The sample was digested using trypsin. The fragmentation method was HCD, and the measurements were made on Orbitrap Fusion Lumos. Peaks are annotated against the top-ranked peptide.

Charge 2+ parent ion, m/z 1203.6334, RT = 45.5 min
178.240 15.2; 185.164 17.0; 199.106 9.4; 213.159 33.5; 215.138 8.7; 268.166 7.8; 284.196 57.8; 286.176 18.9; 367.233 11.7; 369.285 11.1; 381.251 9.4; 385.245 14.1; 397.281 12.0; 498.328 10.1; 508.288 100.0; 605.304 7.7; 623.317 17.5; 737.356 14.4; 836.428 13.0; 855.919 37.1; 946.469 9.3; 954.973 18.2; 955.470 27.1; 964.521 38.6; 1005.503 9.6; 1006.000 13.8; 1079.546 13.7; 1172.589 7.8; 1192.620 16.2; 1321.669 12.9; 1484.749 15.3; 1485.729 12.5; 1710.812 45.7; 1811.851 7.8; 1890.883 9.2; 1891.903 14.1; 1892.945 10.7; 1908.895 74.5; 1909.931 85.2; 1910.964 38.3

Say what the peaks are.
{"y4": 508.288, "y5": 623.317, "y6": 737.356, "y7": 836.428, "y8": 964.521, "y9": 1079.546, "y10": 1192.620, "y11": 1321.669, "y12": 1484.749, "y14": 1710.812, "y14^2+": 855.919, "y16^2+": 954.973, "y17^2+": 1005.503, "b2": 213.159, "b3": 284.196, "b4": 397.281, "b5": 498.328, "y16-17": 1891.903, "y16-17^2+": 946.469, "a2": 185.164, "a4": 369.285, "int(TP)": 199.106, "int(LT)": 215.138, "int(ALT-18)": 268.166, "int(ALT)": 286.176, "int(VALT)": 385.245, "y16^2+ isotope": 955.470, "y17^2+ isotope": 1006.000}

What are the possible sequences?
  LVALTPTPEYELDKVNN[+0.9840]GLYR [very high]

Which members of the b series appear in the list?
b2, b3, b4 and b5.

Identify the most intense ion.
m/z 508.288 corresponds to y4, i.e. the last 4 residues (GLYR), charge 1+.